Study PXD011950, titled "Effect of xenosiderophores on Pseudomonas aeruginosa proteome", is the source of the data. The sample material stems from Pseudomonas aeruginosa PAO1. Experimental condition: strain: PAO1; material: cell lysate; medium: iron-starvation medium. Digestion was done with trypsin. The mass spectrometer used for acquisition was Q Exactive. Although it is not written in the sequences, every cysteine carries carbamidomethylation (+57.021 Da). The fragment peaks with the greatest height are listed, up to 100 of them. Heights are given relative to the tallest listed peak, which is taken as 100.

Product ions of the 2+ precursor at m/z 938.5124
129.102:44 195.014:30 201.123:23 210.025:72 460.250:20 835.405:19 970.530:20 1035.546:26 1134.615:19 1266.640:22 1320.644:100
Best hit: SLVEGQKVEFSVIQGQK
Conf.: probable, 90%
Also possible: none
Modifications: none; Monoisotopic mass: 1875.0102 Da; Precursor error: +0.0 ppm; Matched intensity: 33%; Backbone bonds with an ion: 4 of 16; Taxon: Pseudomonas aeruginosa; Observed mass: 1875.010 Da; Order not shown by the fragments: S1-L2, V3-K7, E9-I13, Q14-K17
Matched peaks: {"y1-H2O": 129.10, "y9": 1035.55, "b2": 201.12, "y4": 460.25, "y10": 1134.62}